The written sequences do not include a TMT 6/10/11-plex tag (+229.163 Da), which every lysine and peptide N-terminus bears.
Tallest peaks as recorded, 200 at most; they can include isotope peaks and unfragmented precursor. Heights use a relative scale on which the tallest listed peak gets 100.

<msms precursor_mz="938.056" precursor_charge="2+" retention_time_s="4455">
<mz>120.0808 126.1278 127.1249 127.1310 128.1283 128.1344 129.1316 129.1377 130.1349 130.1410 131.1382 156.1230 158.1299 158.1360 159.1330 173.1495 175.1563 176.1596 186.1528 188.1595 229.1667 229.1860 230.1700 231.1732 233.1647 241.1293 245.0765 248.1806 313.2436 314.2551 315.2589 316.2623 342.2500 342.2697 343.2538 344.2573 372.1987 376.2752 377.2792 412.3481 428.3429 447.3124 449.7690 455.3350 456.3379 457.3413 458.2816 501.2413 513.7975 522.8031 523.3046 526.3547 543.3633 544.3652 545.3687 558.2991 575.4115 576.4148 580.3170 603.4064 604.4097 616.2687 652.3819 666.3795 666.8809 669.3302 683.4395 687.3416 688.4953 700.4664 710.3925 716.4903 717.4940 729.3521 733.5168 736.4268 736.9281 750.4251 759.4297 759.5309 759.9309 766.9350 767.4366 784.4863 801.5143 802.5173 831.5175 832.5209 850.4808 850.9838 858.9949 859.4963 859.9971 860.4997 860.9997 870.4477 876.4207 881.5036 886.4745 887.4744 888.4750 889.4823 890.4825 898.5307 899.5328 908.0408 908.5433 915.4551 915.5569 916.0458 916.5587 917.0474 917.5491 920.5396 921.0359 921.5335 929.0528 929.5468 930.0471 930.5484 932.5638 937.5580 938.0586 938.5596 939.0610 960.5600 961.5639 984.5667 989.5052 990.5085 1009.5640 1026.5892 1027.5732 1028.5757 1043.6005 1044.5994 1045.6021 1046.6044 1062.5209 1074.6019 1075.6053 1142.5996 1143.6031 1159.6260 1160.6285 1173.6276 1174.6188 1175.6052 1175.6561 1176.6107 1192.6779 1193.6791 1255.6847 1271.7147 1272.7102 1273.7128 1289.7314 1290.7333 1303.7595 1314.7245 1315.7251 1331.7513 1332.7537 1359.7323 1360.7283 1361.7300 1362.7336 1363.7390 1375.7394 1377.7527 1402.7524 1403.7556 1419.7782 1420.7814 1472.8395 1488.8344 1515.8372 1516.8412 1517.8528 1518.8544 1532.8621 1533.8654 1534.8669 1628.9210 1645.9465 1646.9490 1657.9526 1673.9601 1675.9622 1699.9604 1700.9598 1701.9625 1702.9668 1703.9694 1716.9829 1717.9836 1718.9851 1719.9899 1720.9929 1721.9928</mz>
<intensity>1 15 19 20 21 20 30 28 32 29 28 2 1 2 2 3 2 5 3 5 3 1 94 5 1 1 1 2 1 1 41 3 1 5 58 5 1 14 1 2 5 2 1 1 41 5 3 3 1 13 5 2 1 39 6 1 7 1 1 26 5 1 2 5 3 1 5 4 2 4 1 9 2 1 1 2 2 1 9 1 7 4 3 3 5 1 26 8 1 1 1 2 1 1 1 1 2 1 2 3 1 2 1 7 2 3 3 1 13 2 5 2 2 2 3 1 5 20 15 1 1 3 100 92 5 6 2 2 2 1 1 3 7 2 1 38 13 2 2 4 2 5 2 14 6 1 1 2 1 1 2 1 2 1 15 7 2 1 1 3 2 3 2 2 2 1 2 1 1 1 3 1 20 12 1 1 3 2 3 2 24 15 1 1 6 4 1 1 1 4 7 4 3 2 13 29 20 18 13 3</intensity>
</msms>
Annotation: 376.2752 y1 +K; 447.3124 y2 +A; 544.3652 y3 +P; 700.4664 y4 +R; 801.5143 y5 +T; 915.5569 y6 +N; 458.2816 y6++; 1044.5994 y7 +E; 522.8031 y7++; 1159.6260 y8 +D; 580.3170 y8++; 1272.7102 y9 +L; 1419.7782 y10 +F; 710.3925 y10++; 1532.8621 y11 +L; 766.9350 y11++; 343.2538 b1 +I; 456.3379 b2 +L; 603.4064 b3 +F; 716.4903 b4 +L; 831.5175 b5 +D; 960.5600 b6 +E; 1074.6019 b7 +N; 1175.6561 b8 +T; 1331.7513 b9 +R; 666.3795 b9++; 750.4251 b11++ +PA; 526.3547 y3-H2O; 683.4395 y4-NH3; 784.4863 y5-NH3; 898.5307 y6-NH3; 449.7690 y6-NH3++; 1026.5892 y7-H2O; 1027.5732 y7-NH3; 513.7975 y7-H2O++; 1142.5996 y8-NH3; 1255.6847 y9-NH3; 1402.7524 y10-NH3; 1515.8372 y11-NH3; 1314.7245 b9-NH3; 315.2589 a1; 428.3429 a2; 575.4115 a3; 688.4953 a4; 932.5638 a6; 1046.6044 a7; 1303.7595 a9; 929.0528 precursor-H2O++; 929.5468 precursor-NH3++; 938.0586 precursor++; 245.0765 int DE; 372.1987 int NTR; 501.2413 int ENTR; 120.0808 imm F; 230.1700 tag ion; 126.1278 reporter; 127.1249 reporter; 127.1310 reporter; 128.1283 reporter; 128.1344 reporter; 129.1316 reporter; 129.1377 reporter; 130.1349 reporter; 130.1410 reporter; 131.1382 reporter; 231.1732 tag ion isotope; 316.2623 a1 isotope; 344.2573 b1 isotope; 377.2792 y1 isotope; 457.3413 b2 isotope; 523.3046 y7++ isotope; 545.3687 y3 isotope; 576.4148 a3 isotope; 604.4097 b3 isotope; 666.8809 b9++ isotope; 717.4940 b4 isotope; 767.4366 y11++ isotope; 802.5173 y5 isotope; 832.5209 b5 isotope; 899.5328 y6-NH3 isotope; 916.5587 y6 isotope; 930.0471 precursor-NH3++ isotope; 930.5484 precursor-NH3++ 2nd isotope; 938.5596 precursor++ isotope; 939.0610 precursor++ 2nd isotope; 961.5639 b6 isotope; 1028.5757 y7-NH3 isotope; 1045.6021 y7 isotope; 1075.6053 b7 isotope; 1143.6031 y8-NH3 isotope; 1160.6285 y8 isotope; 1273.7128 y9 isotope; 1315.7251 b9-NH3 isotope; 1332.7537 b9 isotope; 1403.7556 y10-NH3 isotope; 1420.7814 y10 isotope; 1516.8412 y11-NH3 isotope; 1517.8528 y11-NH3 2nd isotope; 1518.8544 y11-NH3 3rd isotope; 1533.8654 y11 isotope; 1534.8669 y11 2nd isotope
Call: ILFLDENTRPAK [secure, 99%]
PTMs: only the fixed ones
Intensity explained: 81%
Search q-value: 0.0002
Precursor neutral mass: 1874.097 Da

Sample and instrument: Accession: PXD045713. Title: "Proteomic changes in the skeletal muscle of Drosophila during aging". The sample was sourced from Drosophila melanogaster. Conditions of this sample: run type: fraction series; strain: w1118; material: thorax (skeletal muscle), male; mixed conditions: age 1 week and 8 weeks; fraction: 11. Proteolytic enzyme: trypsin. The mass spectrometer used was Orbitrap Fusion, with HCD as the fragmentation method.